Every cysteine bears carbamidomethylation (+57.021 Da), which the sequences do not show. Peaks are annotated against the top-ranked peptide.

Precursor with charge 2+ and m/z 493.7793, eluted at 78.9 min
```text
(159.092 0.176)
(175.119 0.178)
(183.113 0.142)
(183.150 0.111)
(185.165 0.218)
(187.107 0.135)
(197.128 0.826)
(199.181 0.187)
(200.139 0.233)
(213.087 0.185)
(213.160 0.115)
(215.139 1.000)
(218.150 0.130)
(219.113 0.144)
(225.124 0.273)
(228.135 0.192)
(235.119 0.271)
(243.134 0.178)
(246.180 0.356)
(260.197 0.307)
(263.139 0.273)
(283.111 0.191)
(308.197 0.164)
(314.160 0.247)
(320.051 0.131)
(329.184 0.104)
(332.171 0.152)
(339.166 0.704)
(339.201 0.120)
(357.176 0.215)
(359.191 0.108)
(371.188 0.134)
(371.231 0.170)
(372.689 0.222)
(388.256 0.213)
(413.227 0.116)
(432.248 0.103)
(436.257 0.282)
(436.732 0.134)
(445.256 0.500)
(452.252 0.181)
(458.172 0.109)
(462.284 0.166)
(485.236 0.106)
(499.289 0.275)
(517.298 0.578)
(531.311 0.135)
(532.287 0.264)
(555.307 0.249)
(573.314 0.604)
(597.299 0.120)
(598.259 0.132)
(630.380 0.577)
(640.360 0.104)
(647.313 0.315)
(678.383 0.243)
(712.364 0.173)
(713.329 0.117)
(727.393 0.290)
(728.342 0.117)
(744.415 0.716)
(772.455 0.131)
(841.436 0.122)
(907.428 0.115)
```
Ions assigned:
215.14 a2
225.12 b2-H2O
243.13 b2
260.20 y2
329.18 a3
339.17 b3-H2O
357.18 b3
371.23 y3-NH3
388.26 y3
452.25 b4-H2O
485.24 internal NLEQ
499.29 y4-H2O
517.30 y4
630.38 y5
727.39 y6-NH3
Matches:
1) ELNLEQLK (confident, 99%)
Elemental formula: C43H75N11O15; Calculated mass: 985.5444 Da; Share of listed intensity explained: 33%; Bonds covered: 5 of 7; Protein: Collagenase (col, O67129); Location: 141-148; Organism: Aquifex aeolicus; Neutral mass: 985.544 Da; Order taken from the database: E1-L2, L7-K8
Likely interfering peptide: HPPIQYPDWQAK/3 at m/z 493.92, with y2 218.15, b2 235.12, b3 332.17, b4 445.26, y4 532.29, b5 573.31, y5 647.31, y7 907.43

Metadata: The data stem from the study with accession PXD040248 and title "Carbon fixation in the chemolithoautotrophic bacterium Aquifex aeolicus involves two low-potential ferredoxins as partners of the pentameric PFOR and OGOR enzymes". Sample organism: Aquifex aeolicus. Recorded for this sample: strain: VF5; material: cells; medium: SME mineral medium with thiosulfate under H2/CO2; time: late exponential phase; extract: total protein extract (5% SDS), S-Trap digestion. The enzyme used for digestion was trypsin. Spectra from Q Exactive, fragmentation method HCD.